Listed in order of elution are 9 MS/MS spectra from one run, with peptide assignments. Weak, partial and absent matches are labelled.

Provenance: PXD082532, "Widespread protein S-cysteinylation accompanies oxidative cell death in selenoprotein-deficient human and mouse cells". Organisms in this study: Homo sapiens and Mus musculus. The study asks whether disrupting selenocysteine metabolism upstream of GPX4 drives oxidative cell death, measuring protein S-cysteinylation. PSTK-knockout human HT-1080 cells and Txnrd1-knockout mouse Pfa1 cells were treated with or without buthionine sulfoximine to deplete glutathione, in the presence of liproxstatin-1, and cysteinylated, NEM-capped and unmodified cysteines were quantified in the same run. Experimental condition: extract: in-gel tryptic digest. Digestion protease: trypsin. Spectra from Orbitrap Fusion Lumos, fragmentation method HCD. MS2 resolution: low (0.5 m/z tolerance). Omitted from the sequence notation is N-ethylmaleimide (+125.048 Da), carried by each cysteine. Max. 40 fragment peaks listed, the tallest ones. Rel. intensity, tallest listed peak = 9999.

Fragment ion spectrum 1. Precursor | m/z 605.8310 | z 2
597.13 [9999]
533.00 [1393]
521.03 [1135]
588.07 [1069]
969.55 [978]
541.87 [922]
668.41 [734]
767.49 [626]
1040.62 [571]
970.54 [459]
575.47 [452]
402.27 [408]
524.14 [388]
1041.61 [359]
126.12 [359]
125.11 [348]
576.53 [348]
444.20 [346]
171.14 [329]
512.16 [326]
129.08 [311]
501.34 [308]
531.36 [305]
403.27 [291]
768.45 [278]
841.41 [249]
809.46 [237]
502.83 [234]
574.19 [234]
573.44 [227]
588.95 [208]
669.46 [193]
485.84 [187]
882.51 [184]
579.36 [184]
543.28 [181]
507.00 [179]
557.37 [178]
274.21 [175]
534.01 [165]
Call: [Acetyl]-KASDVHEVRK 90%
Mods: acetylation on the N-terminus; Calculated mass: 1209.6466 Da; Protein's organism: Homo sapiens; Residues the ladder does not order: V8-R9
Matched peaks:
| m/z | ion |
|---|---|
| 597.13 | precursor-18(2+) |
| 533.00 | b9(2+) |
| 521.03 | y9(2+) |
| 969.55 | y8 |
| 668.41 | y5 |
| 767.49 | y6 |
| 1040.62 | y9 |
| 970.54 | y8 M+1 |
| 402.27 | y3 |
| 1041.61 | y9 M+1 |
| 444.20 | b4 |
| 171.14 | b1 |
| 129.08 | y1-18 |
| 531.36 | y4 |
| 768.45 | y6 M+1 |
| 809.46 | b7 |
| 669.46 | y5 M+1 |
| 882.51 | y7 |
| 543.28 | b5 |

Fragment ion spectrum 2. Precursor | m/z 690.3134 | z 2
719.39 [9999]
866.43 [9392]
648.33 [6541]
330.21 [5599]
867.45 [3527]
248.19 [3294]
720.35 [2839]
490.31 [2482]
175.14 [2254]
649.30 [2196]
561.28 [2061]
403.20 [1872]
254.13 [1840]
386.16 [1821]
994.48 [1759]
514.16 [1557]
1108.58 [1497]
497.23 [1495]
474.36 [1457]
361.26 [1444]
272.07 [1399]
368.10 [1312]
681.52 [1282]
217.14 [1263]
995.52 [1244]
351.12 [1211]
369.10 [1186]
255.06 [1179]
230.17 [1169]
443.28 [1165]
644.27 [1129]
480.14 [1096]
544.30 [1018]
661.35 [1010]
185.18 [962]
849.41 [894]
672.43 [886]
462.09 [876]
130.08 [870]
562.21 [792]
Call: [Acetyl]-DNNQFASASLDR 35%
Matched peaks:
| m/z | ion |
|---|---|
| 719.39 | y7 |
| 866.43 | y8 |
| 648.33 | y6 |
| 867.45 | y8 M+1 |
| 720.35 | y7 M+1 |
| 490.31 | y4 |
| 175.14 | y1 |
| 649.30 | y6 M+1 |
| 561.28 | y5 |
| 403.20 | y3 |
| 254.13 | b2-18 |
| 386.16 | b3 |
| 994.48 | y9 |
| 514.16 | b4 |
| 1108.58 | y10 |
| 497.23 | b4-17 |
| 272.07 | b2 |
| 368.10 | b3-18 |
| 681.52 | precursor-18(2+) |
| 995.52 | y9 M+1 |
| 644.27 | b5-17 |
| 544.30 | y5-17 |
| 661.35 | b5 |
| 849.41 | y8-17 |
| 130.08 | a1 |
| 562.21 | y5 M+1 |

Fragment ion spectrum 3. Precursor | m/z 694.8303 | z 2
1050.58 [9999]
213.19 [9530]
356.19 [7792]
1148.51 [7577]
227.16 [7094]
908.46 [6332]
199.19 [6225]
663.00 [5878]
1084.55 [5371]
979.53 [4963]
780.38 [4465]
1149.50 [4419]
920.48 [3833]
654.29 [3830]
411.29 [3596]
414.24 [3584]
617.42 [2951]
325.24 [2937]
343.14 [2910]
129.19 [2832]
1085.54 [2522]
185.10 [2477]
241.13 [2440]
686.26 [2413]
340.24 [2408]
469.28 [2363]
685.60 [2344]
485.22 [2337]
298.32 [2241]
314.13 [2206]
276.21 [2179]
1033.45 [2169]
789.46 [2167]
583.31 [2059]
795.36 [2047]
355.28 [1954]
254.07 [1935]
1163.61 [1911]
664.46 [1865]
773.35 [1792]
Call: [Acetyl]-VVDLMAHM[Oxidation]ASKE 30%
Matched peaks:
| m/z | ion |
|---|---|
| 213.19 | a2 |
| 356.19 | b3 |
| 1148.51 | y10 |
| 1149.50 | y10 M+1 |
| 920.48 | y8 |
| 241.13 | b2 |
| 469.28 | b4 |
| 685.60 | precursor-18(2+) |
| 276.21 | y2 |
| 1033.45 | y9 |
| 789.46 | y7 |

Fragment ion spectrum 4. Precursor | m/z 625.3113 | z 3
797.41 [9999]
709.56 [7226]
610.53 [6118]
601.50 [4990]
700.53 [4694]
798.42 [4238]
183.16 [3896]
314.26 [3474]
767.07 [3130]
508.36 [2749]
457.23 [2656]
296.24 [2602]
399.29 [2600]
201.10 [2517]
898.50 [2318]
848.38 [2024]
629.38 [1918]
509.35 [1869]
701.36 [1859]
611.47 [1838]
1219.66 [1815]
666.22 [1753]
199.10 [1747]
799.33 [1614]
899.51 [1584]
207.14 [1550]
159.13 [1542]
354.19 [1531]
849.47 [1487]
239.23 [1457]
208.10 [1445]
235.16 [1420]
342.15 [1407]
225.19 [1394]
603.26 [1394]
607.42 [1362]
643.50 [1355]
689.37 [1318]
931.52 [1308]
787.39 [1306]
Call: [Acetyl]-IWDPTPSHTPAGAATPGR 35%
Matched peaks:
| m/z | ion |
|---|---|
| 797.41 | y9 |
| 709.56 | y15(2+) |
| 610.53 | y13(2+) |
| 601.50 | y13-18(2+) |
| 700.53 | y8 |
| 798.42 | y9 M+1 |
| 314.26 | a2 |
| 767.07 | y16(2+) |
| 457.23 | b3 |
| 399.29 | y9(2+) |
| 898.50 | y10 |
| 629.38 | y7 |
| 701.36 | y8 M+1 |
| 1219.66 | y13 |
| 899.51 | y10 M+1 |
| 159.13 | immonium W |
| 342.15 | b2 |

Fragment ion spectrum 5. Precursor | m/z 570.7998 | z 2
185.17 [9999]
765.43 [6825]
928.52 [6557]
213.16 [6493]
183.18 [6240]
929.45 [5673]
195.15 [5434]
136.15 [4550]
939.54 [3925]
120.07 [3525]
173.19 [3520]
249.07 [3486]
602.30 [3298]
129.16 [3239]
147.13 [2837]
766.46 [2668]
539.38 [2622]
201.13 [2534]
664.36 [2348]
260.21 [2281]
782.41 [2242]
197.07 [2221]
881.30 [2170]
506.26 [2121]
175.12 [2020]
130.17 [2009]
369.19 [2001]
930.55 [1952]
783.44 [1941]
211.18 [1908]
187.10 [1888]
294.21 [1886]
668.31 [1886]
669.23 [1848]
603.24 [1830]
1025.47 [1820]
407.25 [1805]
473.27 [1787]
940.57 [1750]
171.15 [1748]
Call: [Delta:H(2)C(2)]-VSYYENVIK 90%
Mods: an acetaldehyde adduct on the N-terminus; Calculated mass: 1139.5863 Da; Protein's organism: Homo sapiens; Residues the ladder does not order: V1-S2
Matched peaks:
| m/z | ion |
|---|---|
| 185.17 | a2 |
| 765.43 | y6 |
| 928.52 | y7 |
| 213.16 | b2 |
| 195.15 | b2-18 |
| 136.15 | immonium Y |
| 602.30 | y5 |
| 129.16 | y1-18 |
| 147.13 | y1 |
| 766.46 | y6 M+1 |
| 539.38 | b4 |
| 260.21 | y2 |
| 782.41 | b6 |
| 881.30 | b7 |
| 668.31 | b5 |
| 473.27 | y4 |

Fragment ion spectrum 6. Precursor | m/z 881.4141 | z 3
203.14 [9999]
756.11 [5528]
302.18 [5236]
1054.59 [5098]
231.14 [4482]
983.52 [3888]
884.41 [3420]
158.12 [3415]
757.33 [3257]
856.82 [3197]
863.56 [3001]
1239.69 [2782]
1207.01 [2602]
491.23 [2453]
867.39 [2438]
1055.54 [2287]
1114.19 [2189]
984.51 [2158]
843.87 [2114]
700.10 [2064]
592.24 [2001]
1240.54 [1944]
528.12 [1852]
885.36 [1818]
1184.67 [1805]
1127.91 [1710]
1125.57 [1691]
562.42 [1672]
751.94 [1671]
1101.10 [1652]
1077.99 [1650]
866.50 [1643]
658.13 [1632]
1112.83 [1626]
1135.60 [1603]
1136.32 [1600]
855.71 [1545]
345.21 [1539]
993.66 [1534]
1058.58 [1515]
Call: M[Oxidation]VAAATNNLCEAANAAVQGHASQEK at M+2 90%
Mods: oxidation on M1; Calculated mass: 2639.2068 Da; Residues the ladder does not order: M1-C10, E11-A13, Q18-H20, S22-K25
Matched peaks:
| m/z | ion |
|---|---|
| 756.11 | y15(2+) |
| 1054.59 | y10 |
| 983.52 | y9 |
| 884.41 | y8 |
| 1239.69 | y12 |
| 491.23 | y4 |
| 867.39 | y8-17 |
| 1055.54 | y10 M+1 |
| 984.51 | y9 M+1 |
| 1240.54 | y12 M+1 |
| 885.36 | y8 M+1 |
| 1125.57 | y11 |
| 562.42 | y5 |
| 866.50 | y8-18 |

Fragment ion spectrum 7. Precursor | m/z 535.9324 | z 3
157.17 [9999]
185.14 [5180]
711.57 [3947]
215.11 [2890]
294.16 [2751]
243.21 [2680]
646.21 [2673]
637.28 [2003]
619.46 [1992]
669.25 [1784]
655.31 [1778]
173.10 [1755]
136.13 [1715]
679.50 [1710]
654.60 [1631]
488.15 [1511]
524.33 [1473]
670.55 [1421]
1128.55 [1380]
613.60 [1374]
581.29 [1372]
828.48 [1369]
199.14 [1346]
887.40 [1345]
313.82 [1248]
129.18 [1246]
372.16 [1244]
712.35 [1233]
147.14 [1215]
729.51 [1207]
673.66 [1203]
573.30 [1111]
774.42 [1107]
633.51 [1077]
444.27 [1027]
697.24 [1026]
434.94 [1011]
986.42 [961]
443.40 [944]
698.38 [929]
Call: AIIEEYLHLN[Deamidated]DM[Oxidation]K 95%
Mods: deamidation on N10 and oxidation on M12; Calculated mass: 1604.7756 Da; Residues the ladder does not order: A1-I2, I3-Y6, N10-D11
Matched peaks:
| m/z | ion |
|---|---|
| 157.17 | a2 |
| 185.14 | b2 |
| 711.57 | y11(2+) |
| 294.16 | y2 |
| 637.28 | y5 |
| 136.13 | immonium Y |
| 524.33 | y4 |
| 581.29 | y9-18(2+) |
| 887.40 | y7 |
| 129.18 | y1-18 |
| 147.14 | y1 |
| 774.42 | y6 |
| 444.27 | y7(2+) |

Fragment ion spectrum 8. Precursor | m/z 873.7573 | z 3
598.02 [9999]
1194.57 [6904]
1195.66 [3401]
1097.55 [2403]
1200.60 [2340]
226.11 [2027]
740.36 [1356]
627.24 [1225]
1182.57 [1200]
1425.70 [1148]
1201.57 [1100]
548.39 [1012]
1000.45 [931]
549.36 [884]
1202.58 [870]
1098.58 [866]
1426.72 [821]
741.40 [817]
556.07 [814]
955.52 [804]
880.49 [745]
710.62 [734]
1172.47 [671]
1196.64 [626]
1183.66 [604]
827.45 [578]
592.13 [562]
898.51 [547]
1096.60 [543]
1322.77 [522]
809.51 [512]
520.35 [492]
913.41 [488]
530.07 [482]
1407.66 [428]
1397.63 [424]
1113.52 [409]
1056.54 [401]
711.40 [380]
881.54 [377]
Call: LGHPEALSAGTGSPQPPSFTYAQQR, carrying a sodium ion in place of a proton (+21.982 Da) at an undetermined site 90%
Protein's organism: Homo sapiens
Matched peaks:
| m/z | ion |
|---|---|
| 598.02 | y10(2+) |
| 1194.57 | y10 |
| 1195.66 | y10 M+1 |
| 1097.55 | y9 |
| 1200.60 | b13 |
| 740.36 | b7 |
| 627.24 | b6 |
| 1182.57 | b13-18 |
| 1425.70 | b15 |
| 1201.57 | b13 M+1 |
| 548.39 | b12-18(2+) |
| 1000.45 | y8 |
| 1098.58 | y9 M+1 |
| 1426.72 | b15 M+1 |
| 741.40 | b7 M+1 |
| 955.52 | b10 |
| 880.49 | b9-18 |
| 710.62 | y12(2+) |
| 1183.66 | b13-18 M+1 |
| 827.45 | b8 |
| 898.51 | b9 |
| 1322.77 | y11 |
| 809.51 | b8-18 |
| 913.41 | y7 |
| 1407.66 | b15-18 |
| 1113.52 | b12 |
| 1056.54 | b11 |
| 881.54 | b9-18 M+1 |

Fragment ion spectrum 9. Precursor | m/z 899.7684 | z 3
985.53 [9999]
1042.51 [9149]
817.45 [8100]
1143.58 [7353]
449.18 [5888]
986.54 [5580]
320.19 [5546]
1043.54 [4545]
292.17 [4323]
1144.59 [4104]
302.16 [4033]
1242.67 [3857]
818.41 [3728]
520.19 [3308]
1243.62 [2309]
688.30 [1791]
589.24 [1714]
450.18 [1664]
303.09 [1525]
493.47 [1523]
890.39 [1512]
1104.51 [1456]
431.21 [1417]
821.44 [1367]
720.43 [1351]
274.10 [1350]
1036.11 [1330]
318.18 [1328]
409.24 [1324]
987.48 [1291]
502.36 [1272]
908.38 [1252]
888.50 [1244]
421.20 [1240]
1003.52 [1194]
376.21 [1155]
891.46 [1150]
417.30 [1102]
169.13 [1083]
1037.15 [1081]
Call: [Acetyl]-NYEASVDSLTFSVVTGPAPSQEAGTK 75%
Matched peaks:
| m/z | ion |
|---|---|
| 985.53 | y10 |
| 1042.51 | y11 |
| 817.45 | y8 |
| 1143.58 | y12 |
| 449.18 | b3 |
| 986.54 | y10 M+1 |
| 320.19 | b2 |
| 1043.54 | y11 M+1 |
| 292.17 | a2 |
| 1144.59 | y12 M+1 |
| 302.16 | b2-18 |
| 1242.67 | y13 |
| 818.41 | y8 M+1 |
| 520.19 | b4 |
| 1243.62 | y13 M+1 |
| 688.30 | b6-18 |
| 589.24 | b5-18 |
| 450.18 | b3 M+1 |
| 493.47 | y10(2+) |
| 890.39 | b8-18 |
| 1104.51 | b10-18 |
| 431.21 | b3-18 |
| 821.44 | b7 |
| 720.43 | y7 |
| 409.24 | y8(2+) |
| 908.38 | b8 |
| 888.50 | y9 |
| 421.20 | a3 |
| 1003.52 | b9-18 |
| 376.21 | y4 |